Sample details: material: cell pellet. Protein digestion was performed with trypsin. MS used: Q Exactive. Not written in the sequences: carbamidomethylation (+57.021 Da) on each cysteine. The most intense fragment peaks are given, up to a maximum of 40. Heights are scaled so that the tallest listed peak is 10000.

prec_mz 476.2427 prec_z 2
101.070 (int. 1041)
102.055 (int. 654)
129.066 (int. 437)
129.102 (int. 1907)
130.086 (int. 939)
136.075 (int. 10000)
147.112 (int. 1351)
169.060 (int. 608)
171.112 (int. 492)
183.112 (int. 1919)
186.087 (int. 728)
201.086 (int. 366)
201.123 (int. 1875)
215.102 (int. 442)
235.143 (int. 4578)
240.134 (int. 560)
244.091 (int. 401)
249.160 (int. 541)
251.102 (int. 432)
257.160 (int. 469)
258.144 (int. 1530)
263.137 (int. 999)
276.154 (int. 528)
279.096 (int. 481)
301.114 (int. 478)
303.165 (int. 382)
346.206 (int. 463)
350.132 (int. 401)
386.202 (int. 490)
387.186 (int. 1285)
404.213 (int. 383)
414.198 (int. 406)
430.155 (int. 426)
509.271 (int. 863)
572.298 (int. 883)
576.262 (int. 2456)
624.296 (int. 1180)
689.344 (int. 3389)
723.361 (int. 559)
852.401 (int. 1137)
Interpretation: VYLGDQEK - confident
Molecular formula: C42H66N10O15 | Theoretical neutral mass: 950.4709 Da | Matched intensity: 72% | Bonds covered: 6 of 7 | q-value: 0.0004 | From protein: 2,3-bisphosphoglycerate-dependent phosphoglycerate mutase (gpmA, A0AA87NRU3) | Position in protein: 225-232 | Order not shown by the fragments: G4-D5
Peak labels:
101.070 (int. 1041) "Imm-Q"
102.055 (int. 654) "Imm-E"
129.066 (int. 437) "?"
129.102 (int. 1907) "y1-H2O"
130.086 (int. 939) "y1-NH3"
136.075 (int. 10000) "Imm-Y"
147.112 (int. 1351) "y1"
169.060 (int. 608) "?"
171.112 (int. 492) "int LG"
183.112 (int. 1919) "?"
186.087 (int. 728) "?"
201.086 (int. 366) "?"
201.123 (int. 1875) "?"
215.102 (int. 442) "?"
235.143 (int. 4578) "a2"
240.134 (int. 560) "?"
244.091 (int. 401) "int DQ"
249.160 (int. 541) "?"
251.102 (int. 432) "?"
257.160 (int. 469) "?"
258.144 (int. 1530) "y2-H2O"
263.137 (int. 999) "b2"
276.154 (int. 528) "y2"
279.096 (int. 481) "?"
301.114 (int. 478) "int GDQ"
303.165 (int. 382) "?"
346.206 (int. 463) "?"
350.132 (int. 401) "?"
386.202 (int. 490) "y3-H2O"
387.186 (int. 1285) "y3-NH3"
404.213 (int. 383) "y3"
414.198 (int. 406) "int LGDQ"
430.155 (int. 426) "int GDQE"
509.271 (int. 863) "?"
572.298 (int. 883) "?"
576.262 (int. 2456) "y5"
624.296 (int. 1180) "?"
689.344 (int. 3389) "y6"
723.361 (int. 559) "?"
852.401 (int. 1137) "y7"